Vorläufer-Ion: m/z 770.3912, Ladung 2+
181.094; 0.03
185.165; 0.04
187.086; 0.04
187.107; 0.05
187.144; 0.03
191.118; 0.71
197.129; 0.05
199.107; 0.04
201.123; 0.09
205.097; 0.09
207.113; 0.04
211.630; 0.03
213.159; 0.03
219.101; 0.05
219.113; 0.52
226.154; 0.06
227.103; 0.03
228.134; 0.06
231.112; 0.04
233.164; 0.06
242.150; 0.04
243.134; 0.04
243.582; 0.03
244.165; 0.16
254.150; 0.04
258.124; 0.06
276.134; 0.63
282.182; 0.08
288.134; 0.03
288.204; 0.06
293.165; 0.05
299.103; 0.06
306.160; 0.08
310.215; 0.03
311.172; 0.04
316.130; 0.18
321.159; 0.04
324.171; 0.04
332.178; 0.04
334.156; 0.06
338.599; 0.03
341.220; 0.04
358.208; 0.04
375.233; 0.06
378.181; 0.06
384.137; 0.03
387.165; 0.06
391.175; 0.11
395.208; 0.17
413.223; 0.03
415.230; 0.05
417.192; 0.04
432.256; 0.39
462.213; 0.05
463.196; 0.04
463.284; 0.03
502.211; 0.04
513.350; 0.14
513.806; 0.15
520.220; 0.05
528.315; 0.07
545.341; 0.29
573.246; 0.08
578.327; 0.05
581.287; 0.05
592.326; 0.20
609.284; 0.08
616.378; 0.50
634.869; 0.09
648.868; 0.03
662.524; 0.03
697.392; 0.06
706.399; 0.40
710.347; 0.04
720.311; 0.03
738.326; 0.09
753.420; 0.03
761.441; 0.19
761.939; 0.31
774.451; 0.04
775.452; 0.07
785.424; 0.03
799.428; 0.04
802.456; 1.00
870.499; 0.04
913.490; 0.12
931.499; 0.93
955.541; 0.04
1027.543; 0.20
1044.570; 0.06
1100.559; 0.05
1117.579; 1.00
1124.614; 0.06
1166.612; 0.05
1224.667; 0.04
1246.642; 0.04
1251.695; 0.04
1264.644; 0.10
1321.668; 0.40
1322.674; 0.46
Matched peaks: 191.118 is a2, 201.123 is SI internal, 205.097 is FG internal, 219.113 is b2, 242.150 is ALG internal, 258.124 is b3-H2O, 276.134 is b3, 288.134 is WE-CO internal, 288.204 is y2, 306.160 is FW-CO internal, 316.130 is WE internal, 334.156 is FW internal, 358.208 is y3-NH3, 375.233 is y3, 387.165 is EWA internal, 391.175 is GFW internal, 415.230 is y4-NH3, 432.256 is y4, 463.196 is FWE internal, 502.211 is WEW internal, 520.220 is GFWE internal, 528.315 is y5-NH3, 545.341 is y5, 573.246 is WEWA internal, 581.287 is a5, 609.284 is b5, 616.378 is y6, 720.311 is b6-H2O, 738.326 is b6, 785.424 is y7-NH3, 802.456 is y7, 913.490 is y8-H2O, 931.499 is y8, 1100.559 is y9-NH3, 1117.579 is y9, 1246.642 is y10-H2O, 1264.644 is y10, 1321.668 is y11, 1322.674 is y11+i
Best candidate: AFGFWEWALGSIR
Confidence in the match: 0.99
Mods: none | Molecular formula: C76H102N18O17 | Calculated monoisotopic mass: 1538.7670 Da | Intensity explained: 67% | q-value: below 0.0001 | Protein's organism: Chlorobaculum tepidum | Measured neutral mass: 1538.768 Da | Residues the ladder does not order: A1-F2, I12-R13

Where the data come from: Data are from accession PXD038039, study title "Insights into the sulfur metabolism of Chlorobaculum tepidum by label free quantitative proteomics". The sample derives from Chlorobaculum tepidum TLS. The sample: material: whole cell lysate; time: 40 hours post incubation. Cleavage enzyme: trypsin. Method used for fragmentation: HCD.